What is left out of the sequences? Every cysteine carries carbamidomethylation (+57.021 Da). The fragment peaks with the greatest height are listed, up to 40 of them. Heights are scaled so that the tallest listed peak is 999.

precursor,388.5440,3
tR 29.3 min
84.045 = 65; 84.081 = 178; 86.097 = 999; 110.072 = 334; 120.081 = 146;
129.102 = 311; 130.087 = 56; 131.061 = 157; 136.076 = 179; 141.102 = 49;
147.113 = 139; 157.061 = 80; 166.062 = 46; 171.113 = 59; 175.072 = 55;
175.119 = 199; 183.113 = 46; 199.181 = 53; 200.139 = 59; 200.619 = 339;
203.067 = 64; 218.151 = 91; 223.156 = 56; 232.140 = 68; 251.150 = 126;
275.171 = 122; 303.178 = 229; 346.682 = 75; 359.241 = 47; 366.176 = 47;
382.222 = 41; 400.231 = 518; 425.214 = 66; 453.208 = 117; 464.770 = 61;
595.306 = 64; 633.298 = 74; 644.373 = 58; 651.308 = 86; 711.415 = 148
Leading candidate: SDLHPTLPAGR
Confidence: 99%
Other contenders: none close
Mods: none; Calculated monoisotopic mass: 1162.6095 Da; Matched intensity: 62%; Bond coverage: 7 of 10; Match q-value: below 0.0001; Precursor neutral mass: 1162.610 Da; Order taken from the database: S1-D2, L3-H4, P5-T6
Fragment ions: imm. L/I (86.097) | y4 (400.231) | y4^2 (200.619) | imm. H (110.072) | y3 (303.178) | y1 (175.119) | y7 (711.415) | int(LH) (251.150) | b4 (453.208) | b6 (651.308) | b6-H2O (633.298) | y2 (232.140) | a4 (425.214) | b2 (203.067) | int(LH-CO) (223.156) | a2 (175.072) | int(DLH) (366.176) | y4-H2O (382.222)

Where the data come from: The study's record names Homo sapiens and Mus musculus. Sample conditions: strain: hiPSC-derived induced neurons; material: induced neurons; time: 3 weeks; extract: postsynaptic density fraction. Peptides were generated by digestion with trypsin. Acquisition: HCD on Q Exactive.